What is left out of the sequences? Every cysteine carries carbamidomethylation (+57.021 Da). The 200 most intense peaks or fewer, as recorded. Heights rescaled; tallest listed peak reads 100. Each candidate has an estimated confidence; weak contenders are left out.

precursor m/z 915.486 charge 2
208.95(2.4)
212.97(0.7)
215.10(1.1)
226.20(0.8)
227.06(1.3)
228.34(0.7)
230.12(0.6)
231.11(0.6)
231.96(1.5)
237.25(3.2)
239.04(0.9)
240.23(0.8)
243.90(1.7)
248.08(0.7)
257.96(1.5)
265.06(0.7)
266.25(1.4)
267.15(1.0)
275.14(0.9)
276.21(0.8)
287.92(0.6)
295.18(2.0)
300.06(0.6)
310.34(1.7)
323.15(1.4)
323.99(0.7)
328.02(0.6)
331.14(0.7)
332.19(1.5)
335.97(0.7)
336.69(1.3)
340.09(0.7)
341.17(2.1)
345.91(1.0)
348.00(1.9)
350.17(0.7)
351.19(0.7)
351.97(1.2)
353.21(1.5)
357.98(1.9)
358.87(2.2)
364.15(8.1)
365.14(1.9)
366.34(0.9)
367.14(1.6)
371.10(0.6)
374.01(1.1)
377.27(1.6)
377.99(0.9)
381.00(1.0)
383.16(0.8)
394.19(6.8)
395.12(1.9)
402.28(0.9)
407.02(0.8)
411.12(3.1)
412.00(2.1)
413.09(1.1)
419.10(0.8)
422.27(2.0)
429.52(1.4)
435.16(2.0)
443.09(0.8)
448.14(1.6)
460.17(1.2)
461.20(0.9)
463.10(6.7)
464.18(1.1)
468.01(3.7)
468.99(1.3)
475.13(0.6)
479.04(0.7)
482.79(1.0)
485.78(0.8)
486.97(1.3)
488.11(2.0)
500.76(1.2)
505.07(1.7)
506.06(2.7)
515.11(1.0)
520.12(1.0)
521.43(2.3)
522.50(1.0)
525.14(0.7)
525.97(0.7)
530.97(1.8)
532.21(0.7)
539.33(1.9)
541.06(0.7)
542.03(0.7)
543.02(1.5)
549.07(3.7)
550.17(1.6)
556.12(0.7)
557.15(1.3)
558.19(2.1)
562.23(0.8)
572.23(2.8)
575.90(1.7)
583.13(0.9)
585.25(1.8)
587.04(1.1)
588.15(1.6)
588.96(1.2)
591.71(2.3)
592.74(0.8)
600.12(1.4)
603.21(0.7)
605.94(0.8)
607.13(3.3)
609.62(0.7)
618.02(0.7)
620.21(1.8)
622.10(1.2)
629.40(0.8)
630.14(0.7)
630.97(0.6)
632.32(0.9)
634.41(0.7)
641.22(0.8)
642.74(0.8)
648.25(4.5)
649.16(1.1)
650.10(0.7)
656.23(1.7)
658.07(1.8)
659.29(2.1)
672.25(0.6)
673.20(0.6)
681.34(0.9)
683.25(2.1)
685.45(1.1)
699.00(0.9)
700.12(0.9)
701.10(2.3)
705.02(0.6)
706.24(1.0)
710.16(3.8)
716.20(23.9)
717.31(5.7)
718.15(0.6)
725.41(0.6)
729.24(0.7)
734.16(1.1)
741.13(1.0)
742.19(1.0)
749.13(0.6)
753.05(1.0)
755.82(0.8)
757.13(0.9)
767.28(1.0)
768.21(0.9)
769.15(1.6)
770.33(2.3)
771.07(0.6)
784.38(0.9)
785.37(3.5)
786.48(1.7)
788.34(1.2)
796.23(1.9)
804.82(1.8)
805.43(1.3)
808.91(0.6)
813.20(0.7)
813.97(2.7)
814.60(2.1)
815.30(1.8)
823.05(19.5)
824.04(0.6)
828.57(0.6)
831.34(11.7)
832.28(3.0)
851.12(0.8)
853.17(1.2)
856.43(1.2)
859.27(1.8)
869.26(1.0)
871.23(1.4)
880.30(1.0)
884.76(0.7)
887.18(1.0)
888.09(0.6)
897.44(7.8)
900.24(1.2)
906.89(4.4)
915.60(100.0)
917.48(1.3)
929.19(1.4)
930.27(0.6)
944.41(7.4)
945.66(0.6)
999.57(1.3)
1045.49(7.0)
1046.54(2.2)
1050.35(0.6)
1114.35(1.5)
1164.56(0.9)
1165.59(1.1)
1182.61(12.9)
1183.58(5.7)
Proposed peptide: GKPEHVHTLN(+0.98)GSGLAVGR
Confidence: probable
Runners-up: none
Elemental formula: C78H128N26O25
Calculated monoisotopic mass: 1828.9544 Da
Matched intensity: 29%
Backbone bonds with an ion: 11 of 17
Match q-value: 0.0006
Source protein: Serine--tRNA ligase (serS, P37464)
Explained peaks:
| m/z | ion |
|---|---|
| 716.20 | y8 |
| 823.05 | y16 2+ |
| 1182.61 | y12 |
| 831.34 | y9 |
| 944.41 | y10 |
| 1045.49 | y11 |
| 394.19 | b4-H2O |
| 717.31 | y8 13C |
| 1183.58 | y12 13C |
| 648.25 | b6 |
| 549.07 | b5 |
| 785.37 | b7 |
| 832.28 | y9 13C |
| 572.23 | y6 |
| 813.97 | y16-H2O 2+ |
| 591.71 | y12 2+ |
| 1046.54 | y11 13C |
| 659.29 | y7 |
| 786.48 | b7 13C |
| 550.17 | b5 13C |
| 231.96 | y2 |
| 649.16 | b6 13C |
| 767.28 | b7-H2O |
| 1164.56 | y12-H2O |
| 331.14 | y3 |
| 265.06 | b3-H2O |

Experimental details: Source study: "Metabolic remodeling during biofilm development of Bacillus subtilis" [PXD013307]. Biological source: Bacillus subtilis subsp. subtilis NCIB 3610 = ATCC 6051 = DSM 10. The proteins had been digested by trypsin. Fragmentation: HCD. Fragment m/z values are accurate only to about 0.5.